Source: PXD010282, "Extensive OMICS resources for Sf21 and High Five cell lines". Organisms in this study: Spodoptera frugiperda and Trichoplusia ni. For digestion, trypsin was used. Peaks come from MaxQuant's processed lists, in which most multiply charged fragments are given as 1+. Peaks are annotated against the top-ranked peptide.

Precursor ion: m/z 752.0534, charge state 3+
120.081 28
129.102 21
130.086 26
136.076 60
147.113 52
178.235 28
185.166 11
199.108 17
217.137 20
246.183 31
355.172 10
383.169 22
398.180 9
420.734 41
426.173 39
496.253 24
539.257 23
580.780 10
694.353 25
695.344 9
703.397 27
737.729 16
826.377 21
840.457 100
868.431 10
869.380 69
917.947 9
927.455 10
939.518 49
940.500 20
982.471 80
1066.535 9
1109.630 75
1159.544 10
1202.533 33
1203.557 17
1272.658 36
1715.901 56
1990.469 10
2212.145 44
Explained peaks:
- 147.11: y1 +K
- 246.18: y2 +V
- 703.40: y6
- 840.46: y7 +H
- 420.73: y7^2+
- 939.52: y8 +V
- 1109.63: y10 +GL
- 1715.90: y16
- 426.17: b4
- 539.26: b5 +I
- 869.38: b9
- 982.47: b10 +L
- 1202.53: b12 +YG
- 129.10: y1-18
- 130.09: y1-17
- 398.18: a4
- 136.08: Imm-Y
Ranked matches:
  (+43.01)-TGSHITGGDLYGLVHENTLVK, 0.50
Neutral mass: 2253.138 Da